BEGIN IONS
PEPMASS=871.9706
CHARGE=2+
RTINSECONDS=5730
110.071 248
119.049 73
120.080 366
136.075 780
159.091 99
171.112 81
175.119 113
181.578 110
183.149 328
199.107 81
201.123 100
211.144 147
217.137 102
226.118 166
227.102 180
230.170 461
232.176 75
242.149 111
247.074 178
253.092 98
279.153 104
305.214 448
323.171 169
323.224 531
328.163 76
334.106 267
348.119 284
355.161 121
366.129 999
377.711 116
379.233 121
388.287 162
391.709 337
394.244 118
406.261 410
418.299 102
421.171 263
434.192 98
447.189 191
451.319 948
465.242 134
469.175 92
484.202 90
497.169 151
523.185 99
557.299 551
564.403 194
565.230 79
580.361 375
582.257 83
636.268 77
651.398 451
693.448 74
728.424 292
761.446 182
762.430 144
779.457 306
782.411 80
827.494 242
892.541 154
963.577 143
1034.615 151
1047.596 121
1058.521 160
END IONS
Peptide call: YSDMIVAAIQAEK(+304.21) (99%)
PTMs: a TMTpro tag on K13 | Formula: C71[13C]7H128N16[15N]2O24S | Intensity explained: 44% | Cleavages seen: 9 of 12 | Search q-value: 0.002 | Observed mass: 1741.927 Da | Order taken from the database: Y1-D3, I5-V6
Explained peaks:
136.075,imm(Y)
242.149,internal VAA
305.214,intact tag
334.106,internal SDM
348.119,b3-H2O+
366.129,b3+
447.189,internal SDMI
451.319,y1+
469.175,a4+
497.169,b4+
580.361,y2+
651.398,y3+
761.446,y4-H2O+
762.430,y4-NH3+
779.457,y4+
892.541,y5+
963.577,y6+
1034.615,y7+

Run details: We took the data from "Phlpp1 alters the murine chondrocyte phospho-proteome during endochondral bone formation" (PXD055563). The origin of the sample is Mus musculus. The sample: material: chondrocytes; extract: total protein (unenriched); fraction: 09. The digest was prepared with trypsin. Acquisition was done on Orbitrap Fusion Lumos.